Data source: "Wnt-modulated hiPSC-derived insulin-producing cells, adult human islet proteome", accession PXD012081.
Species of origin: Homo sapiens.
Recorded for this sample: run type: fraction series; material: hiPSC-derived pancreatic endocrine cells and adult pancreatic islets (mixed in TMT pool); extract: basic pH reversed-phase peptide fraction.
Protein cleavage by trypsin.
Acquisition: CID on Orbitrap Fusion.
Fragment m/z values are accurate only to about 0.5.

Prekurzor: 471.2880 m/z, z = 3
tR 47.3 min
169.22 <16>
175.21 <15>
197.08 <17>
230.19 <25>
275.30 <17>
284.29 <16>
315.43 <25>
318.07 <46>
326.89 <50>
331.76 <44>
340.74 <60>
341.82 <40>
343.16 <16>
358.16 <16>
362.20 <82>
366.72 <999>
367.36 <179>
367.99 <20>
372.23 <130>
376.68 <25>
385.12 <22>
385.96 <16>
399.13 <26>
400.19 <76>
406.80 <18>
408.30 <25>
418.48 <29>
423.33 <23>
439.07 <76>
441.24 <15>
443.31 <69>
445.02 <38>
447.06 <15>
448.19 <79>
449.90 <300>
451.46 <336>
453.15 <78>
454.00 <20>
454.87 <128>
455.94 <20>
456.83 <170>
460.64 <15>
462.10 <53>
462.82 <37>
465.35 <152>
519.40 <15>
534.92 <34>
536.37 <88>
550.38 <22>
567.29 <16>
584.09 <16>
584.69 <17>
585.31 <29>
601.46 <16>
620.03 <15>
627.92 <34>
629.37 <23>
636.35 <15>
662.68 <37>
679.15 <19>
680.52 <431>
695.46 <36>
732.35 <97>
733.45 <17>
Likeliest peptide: [TMT6plex]-VHTIPVC[Carbamidomethyl]K[TMT6plex] (prob. 95%)
Modifications: a TMT 6/10/11-plex tag on the N-terminus, carbamidomethylation on C7 and a TMT 6/10/11-plex tag on K8
Monoisotopic mass: 1410.8423 Da
Precursor error: -0.1 ppm
Share of listed intensity explained: 40%
Backbone bonds with an ion: 4 of 7
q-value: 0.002
Species: Homo sapiens
Measured neutral mass: 1410.842 Da
Residues the ladder does not order: H2-T3, P5-V6, C7-K8
Fragment assignments:
* 536.37 = y2+
* 732.35 = y4+
* 366.72 = y4++
* 423.33 = y5++
* 362.20 = y7+++
* 680.52 = b4+
* 340.74 = b4++
* 439.07 = b6++
* 733.45 = y4+ iso1